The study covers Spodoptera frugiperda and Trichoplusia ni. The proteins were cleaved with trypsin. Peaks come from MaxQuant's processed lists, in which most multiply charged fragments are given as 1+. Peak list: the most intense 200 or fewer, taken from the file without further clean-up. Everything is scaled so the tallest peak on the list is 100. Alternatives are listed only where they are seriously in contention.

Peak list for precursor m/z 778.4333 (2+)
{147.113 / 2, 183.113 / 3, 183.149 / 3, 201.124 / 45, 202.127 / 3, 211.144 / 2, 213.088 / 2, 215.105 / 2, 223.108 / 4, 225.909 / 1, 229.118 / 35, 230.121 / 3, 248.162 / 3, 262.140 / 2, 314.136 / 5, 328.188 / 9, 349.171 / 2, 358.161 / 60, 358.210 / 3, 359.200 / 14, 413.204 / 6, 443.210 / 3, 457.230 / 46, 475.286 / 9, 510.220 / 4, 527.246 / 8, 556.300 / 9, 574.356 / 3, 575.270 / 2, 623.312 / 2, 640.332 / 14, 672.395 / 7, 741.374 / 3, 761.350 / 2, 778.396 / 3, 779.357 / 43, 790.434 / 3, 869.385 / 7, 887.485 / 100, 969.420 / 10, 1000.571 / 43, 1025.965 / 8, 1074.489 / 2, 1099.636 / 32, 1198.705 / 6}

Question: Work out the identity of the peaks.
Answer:
147.11  y1
183.15  int LP-CO
201.12  a2
202.13  a2 isotope
211.14  int LP
229.12  b2
230.12  b2 isotope
248.16  y2
314.14  int PSE
328.19  int EVV
358.16  b3
413.20  int PSEV
457.23  b4
475.29  y4
527.25  int PSEVN
556.30  b5
574.36  y5
640.33  int PSEVNI
790.43  y7
887.49  y8
1000.57  y9
1099.64  y10
1198.71  y11

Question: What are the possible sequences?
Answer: DIEVVLPSEVNITK (0.99)

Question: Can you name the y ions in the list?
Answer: y1, y2, y4, y5, y7, y8, y9, y10 and y11.